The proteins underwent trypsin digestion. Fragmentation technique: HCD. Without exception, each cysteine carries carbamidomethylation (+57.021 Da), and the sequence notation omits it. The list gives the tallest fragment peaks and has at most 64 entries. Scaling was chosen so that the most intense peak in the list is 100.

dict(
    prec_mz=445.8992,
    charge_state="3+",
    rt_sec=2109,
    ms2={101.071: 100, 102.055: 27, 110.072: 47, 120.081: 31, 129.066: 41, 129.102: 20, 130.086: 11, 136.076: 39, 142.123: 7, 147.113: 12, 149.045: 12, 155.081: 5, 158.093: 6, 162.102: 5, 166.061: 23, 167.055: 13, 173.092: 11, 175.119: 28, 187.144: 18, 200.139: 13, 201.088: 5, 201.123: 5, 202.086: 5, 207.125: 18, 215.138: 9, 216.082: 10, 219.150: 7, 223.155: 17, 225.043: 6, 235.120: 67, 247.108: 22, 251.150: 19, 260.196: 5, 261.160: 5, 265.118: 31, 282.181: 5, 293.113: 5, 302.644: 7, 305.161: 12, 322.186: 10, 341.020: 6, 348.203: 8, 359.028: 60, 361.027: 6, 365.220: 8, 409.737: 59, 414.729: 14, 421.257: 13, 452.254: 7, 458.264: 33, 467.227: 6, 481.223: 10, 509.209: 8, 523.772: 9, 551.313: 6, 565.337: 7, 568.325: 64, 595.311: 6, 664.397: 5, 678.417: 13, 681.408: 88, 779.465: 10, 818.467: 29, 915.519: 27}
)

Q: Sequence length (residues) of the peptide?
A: Number of residues: 11.

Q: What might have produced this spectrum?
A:
#1 GAEYPHLFVFR: very high

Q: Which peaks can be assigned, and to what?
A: a2 at 101.07 | y5 at 681.41 | int. PH at 235.12 | y4 at 568.33 | y6^2 at 409.74 | imm. H at 110.07 | b2 at 129.07 | imm. Y at 136.08 | y7^2 at 458.26 | imm. F at 120.08 | int. EY-CO at 265.12 | y6 at 818.47 | y1 at 175.12 | imm. E at 102.06 | y7 at 915.52 | int. HL at 251.15 | int. PH-CO at 207.13 | int. HL-CO at 223.16 | y3 at 421.26 | y2-NH3 at 305.16 | int. AE-CO at 173.09 | y2 at 322.19 | int. PHL at 348.20 | y9-H2O^2 at 595.31 | y1-NH3 at 158.09 | int. EY at 293.11 | int. LF at 261.16 | int. AE at 201.09
Further peaks fit a co-eluting peptide: ITLLSFAK [z=2] - y1 at 147.11 | b2 at 215.14 | y3 at 365.22 | y4 at 452.25 | y5 at 565.34 | y6 at 678.42 | y7 at 779.47